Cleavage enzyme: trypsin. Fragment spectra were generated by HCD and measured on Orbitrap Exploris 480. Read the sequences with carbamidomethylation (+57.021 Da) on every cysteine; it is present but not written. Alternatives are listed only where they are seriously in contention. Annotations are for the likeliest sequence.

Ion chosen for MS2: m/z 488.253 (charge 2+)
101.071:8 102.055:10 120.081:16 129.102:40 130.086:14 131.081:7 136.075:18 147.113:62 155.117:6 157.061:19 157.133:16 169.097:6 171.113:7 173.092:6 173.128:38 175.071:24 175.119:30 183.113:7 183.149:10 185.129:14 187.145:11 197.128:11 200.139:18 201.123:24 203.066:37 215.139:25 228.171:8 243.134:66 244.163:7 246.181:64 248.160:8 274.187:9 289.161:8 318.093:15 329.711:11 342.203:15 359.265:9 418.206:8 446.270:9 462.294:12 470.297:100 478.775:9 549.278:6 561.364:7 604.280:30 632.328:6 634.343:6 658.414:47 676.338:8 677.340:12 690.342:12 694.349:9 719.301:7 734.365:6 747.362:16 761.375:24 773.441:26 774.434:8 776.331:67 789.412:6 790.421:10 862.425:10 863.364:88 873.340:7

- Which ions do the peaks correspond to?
  129.102 [y(1)-H2O], 130.086 [y(1)-NH3], 147.113 [y(1)], 175.071 [a(2)], 203.066 [b(2)], 248.160 [y(2)], 318.093 [b(3)], 329.711 [y(6) 2+], 462.294 [y(4)], 561.364 [y(5)], 658.414 [y(6)], 773.441 [y(7)]

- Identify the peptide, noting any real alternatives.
  SDDPVTITK
Conf.: 99%
Probable second peptide in the scan: LSGDWENR, 2+, precursor 488.73. Ions: 175.119 [y(1)], 201.123 [b(2)], 289.161 [y(2)], 418.206 [y(3)], 604.280 [y(4)], 776.331 [y(6)], 863.364 [y(7)]